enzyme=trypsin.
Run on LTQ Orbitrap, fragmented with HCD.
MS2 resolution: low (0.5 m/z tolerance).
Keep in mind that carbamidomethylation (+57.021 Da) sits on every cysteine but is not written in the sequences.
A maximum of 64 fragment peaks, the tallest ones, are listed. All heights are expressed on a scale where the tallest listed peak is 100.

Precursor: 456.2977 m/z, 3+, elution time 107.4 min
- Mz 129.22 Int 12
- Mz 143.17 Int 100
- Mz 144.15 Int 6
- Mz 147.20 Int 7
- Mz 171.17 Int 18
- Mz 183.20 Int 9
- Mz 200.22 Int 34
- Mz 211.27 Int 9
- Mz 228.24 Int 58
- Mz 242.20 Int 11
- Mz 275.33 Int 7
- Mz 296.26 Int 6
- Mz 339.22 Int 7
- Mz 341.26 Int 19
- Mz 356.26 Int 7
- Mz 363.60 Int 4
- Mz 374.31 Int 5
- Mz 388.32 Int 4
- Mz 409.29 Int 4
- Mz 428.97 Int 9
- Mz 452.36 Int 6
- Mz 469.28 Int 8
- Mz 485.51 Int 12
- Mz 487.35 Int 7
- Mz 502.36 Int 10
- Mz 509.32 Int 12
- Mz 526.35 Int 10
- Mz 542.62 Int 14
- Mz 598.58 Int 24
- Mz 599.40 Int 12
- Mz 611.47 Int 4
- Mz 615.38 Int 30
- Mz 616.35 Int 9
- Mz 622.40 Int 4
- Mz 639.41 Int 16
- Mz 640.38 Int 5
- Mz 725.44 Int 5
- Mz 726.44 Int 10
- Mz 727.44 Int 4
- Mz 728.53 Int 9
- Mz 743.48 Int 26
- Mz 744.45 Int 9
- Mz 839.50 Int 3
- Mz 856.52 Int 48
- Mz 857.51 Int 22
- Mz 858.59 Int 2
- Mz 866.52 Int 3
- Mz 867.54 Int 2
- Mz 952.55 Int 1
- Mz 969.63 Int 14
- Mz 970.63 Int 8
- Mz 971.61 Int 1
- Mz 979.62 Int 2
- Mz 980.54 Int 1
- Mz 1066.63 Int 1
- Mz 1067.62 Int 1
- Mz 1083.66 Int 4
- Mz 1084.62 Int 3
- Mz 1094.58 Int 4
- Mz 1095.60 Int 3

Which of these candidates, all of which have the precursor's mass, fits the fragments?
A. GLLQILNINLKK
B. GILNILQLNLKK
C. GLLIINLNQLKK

Selected: B, GILNILQLNLKK. b and y ion matches: 10 for A, 15 for B and 13 for C.

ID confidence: almost certain
Labelled peaks: 143.17 = a(2) | 856.52 = y(7) | 615.38 = y(5) | 743.48 = y(6) | 857.51 = y(7) isotope | 171.17 = b(2) | 969.63 = y(8) | 542.62 = y(9)++ | 485.51 = y(8)++ | 726.44 = y(6)-NH3 | 502.36 = y(4) | 744.45 = y(6) isotope | 616.35 = y(5) isotope | 428.97 = y(7)++ | 970.63 = y(8) isotope | 147.20 = y(1) | 275.33 = y(2) | 388.32 = y(3) | 1083.66 = y(9) | 727.44 = y(6)-NH3 isotope | 839.50 = y(7)-NH3 | 1084.62 = y(9) isotope | 979.62 = b(9) | 980.54 = b(9) isotope